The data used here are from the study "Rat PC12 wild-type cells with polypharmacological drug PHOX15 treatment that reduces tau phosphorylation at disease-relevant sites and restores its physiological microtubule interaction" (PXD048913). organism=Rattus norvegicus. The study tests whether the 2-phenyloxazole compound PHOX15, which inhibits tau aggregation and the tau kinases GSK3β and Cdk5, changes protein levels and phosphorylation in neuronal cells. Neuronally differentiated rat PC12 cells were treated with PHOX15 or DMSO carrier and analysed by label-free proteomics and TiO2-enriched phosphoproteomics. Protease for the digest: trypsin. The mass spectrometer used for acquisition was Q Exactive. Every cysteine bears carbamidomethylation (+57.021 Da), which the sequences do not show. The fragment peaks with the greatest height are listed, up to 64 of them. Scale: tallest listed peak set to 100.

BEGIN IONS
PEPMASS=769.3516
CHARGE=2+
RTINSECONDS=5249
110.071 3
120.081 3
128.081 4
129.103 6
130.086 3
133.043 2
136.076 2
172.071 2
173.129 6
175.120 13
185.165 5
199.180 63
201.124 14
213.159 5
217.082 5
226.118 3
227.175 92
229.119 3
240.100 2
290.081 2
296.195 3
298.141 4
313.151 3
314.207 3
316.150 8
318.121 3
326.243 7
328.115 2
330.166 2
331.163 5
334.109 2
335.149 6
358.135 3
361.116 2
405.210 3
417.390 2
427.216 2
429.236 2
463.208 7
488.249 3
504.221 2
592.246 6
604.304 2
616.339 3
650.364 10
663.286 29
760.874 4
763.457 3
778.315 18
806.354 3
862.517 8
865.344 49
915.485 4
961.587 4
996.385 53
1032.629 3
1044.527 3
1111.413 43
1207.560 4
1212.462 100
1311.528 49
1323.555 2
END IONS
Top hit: LLVTDMSDAEQCR, confident, 99%
Calculated monoisotopic mass: 1536.6912 Da
Error: -1.7 ppm
Ion assignments: y1 (175.12); y2 (335.15); y3 (463.21); y4 (592.25); y5 (663.29); y6 (778.32); y7 (865.34); y8 (996.39); y9 (1111.41); y10 (1212.46); y11 (1311.53); b2 (227.18); b3 (326.24); y2-NH3 (318.12); a2 (199.18); internal VT-CO (173.13); internal LV-CO (185.17); internal VT (201.12); internal LV (213.16); internal TD (217.08); internal LVT-H2O (296.20); internal VTD-H2O (298.14); internal LVT (314.21); internal VTD (316.15); internal DMS (334.11); internal LVTD (429.24); imm(C(cam)) (133.04)